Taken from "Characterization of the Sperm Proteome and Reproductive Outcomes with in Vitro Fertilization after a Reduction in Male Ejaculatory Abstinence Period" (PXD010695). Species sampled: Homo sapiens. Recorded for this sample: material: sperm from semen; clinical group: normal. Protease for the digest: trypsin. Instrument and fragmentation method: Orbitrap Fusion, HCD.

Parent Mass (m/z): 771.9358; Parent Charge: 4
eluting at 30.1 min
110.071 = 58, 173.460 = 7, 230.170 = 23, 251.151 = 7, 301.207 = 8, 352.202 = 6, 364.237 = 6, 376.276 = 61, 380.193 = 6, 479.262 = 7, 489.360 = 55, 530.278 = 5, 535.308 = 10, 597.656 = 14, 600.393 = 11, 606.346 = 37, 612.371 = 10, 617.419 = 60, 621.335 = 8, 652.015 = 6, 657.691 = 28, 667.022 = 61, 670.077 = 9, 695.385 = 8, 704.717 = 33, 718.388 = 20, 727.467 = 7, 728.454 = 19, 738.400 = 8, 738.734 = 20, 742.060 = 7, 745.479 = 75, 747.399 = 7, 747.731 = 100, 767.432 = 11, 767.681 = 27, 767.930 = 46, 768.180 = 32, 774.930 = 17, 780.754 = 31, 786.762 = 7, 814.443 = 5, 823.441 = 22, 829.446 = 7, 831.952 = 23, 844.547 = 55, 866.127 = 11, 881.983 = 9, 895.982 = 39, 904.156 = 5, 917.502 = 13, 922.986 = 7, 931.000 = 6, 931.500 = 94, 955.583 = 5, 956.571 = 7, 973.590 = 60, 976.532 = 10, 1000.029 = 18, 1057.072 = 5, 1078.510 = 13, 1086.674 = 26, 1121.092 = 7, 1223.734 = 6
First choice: [TMT6plex]-ASFAPMEDK[TMT6plex]LNQAHLEVQQLK[TMT6plex]
Match probability: 99%
Lower-ranked matches: none in contention
Calculated monoisotopic mass: 3083.7046 Da
Precursor mass error: +3.1 ppm
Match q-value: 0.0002
Source protein: Outer dense fiber protein 2 (ODF2, Q5BJF6)
Protein positions: 513-533
Peak assignments: y1 (376.28) | y2 (489.36) | y3 (617.42) | y4 (745.48) | y5 (844.55) | y6 (973.59) | y7 (1086.67) | y8 (1223.73) | y8(2+) (612.37) | b1 (301.21) | b3 (535.31) | b4 (606.35) | b8 (1078.51) | b9(2+) (718.39) | b10(2+) (774.93) | b11(2+) (831.95) | b12(2+) (895.98) | b13(2+) (931.50) | b14(2+) (1000.03) | b14(3+) (667.02) | b15(3+) (704.72) | b16(2+) (1121.09) | b16(3+) (747.73) | b17(3+) (780.75) | b18(3+) (823.44) | b19(3+) (866.13) | y3-NH3 (600.39) | y4-H2O (727.47) | y4-NH3 (728.45) | y6-H2O (955.58) | y6-NH3 (956.57) | b13-NH3(2+) (922.99) | precursor-H2O(4+) (767.43) | precursor-NH3(4+) (767.68) | internal-HL (251.15) | internal-HLE (380.19) | internal-HLEV (479.26) | imm(H) (110.07) | whole tag (230.17) | precursor-NH3(4+) iso1 (767.93) | precursor-NH3(4+) iso2 (768.18)